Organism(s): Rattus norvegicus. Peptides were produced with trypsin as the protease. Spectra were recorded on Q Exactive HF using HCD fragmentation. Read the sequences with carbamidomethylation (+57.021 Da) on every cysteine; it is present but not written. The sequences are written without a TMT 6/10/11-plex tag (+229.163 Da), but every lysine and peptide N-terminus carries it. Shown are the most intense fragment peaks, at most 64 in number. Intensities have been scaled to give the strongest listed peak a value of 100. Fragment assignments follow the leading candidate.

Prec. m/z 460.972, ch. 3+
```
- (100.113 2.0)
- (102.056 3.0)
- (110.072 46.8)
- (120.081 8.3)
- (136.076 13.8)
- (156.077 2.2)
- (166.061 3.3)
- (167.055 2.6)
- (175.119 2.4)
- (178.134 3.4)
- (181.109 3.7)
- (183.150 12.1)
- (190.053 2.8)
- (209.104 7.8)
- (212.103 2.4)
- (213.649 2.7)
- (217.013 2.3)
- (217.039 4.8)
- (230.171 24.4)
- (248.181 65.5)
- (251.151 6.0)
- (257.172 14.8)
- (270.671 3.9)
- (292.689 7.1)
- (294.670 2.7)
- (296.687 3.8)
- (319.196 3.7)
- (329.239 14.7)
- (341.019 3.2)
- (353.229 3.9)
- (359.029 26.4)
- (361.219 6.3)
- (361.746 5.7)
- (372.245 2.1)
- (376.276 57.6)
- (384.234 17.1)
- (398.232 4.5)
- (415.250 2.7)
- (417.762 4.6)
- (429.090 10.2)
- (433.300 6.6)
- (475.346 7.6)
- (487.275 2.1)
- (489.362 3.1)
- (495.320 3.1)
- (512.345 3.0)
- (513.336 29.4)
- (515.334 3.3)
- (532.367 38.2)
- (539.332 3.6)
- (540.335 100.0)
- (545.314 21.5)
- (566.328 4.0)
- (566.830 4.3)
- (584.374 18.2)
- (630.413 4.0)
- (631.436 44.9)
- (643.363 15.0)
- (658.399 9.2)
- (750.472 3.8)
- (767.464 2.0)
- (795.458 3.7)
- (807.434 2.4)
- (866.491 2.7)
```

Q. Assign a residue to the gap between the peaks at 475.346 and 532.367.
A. Peak-to-peak difference 57.021; matches glycine (G), residue mass 57.021.

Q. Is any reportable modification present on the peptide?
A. No, nothing to report.

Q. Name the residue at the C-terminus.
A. Lysine, symbol K.

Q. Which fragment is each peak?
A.
m/z 230.17: whole tag
m/z 329.24: b1
m/z 376.28: y1
m/z 475.35: y2
m/z 512.35: a3
m/z 532.37: y3
m/z 540.34: b3
m/z 631.44: y4
m/z 750.47: b5

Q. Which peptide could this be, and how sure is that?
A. VPNPIVGVK 99%